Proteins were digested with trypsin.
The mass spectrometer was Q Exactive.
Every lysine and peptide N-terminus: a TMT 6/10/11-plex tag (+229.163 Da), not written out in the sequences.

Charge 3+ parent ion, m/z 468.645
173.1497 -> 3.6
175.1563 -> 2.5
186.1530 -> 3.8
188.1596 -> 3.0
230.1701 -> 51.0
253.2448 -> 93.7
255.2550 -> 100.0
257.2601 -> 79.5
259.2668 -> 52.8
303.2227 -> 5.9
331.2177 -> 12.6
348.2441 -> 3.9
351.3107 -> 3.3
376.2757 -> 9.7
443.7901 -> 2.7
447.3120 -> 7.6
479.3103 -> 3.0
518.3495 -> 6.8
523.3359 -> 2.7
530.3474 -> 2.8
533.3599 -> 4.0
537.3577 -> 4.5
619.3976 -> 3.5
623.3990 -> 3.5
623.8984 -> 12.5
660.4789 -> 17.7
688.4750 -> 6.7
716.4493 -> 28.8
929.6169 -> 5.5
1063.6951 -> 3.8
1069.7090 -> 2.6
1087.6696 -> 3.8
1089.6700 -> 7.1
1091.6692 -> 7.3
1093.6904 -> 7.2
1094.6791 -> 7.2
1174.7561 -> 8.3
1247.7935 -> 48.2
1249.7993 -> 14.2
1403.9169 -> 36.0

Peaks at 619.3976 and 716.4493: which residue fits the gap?
The separation is 97.0517, consistent with proline (P) at residue mass 97.0528.

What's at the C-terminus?
K (lysine).

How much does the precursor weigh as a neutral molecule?
By the relation M = (m/z − 1.00728) × 3, M is 1402.913 Da.

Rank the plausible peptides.
1. TKPTAAK, probability 0.99

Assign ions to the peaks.
tag ion	230.1701
a1	303.2227
b1	331.2177
y1	376.2757
b4²⁺	443.7901
y2	447.3120
b5²⁺	479.3103
y3	518.3495
y6²⁺	537.3577
y4	619.3976
a2	660.4789
b2	688.4750
y5	716.4493
precursor	1403.9169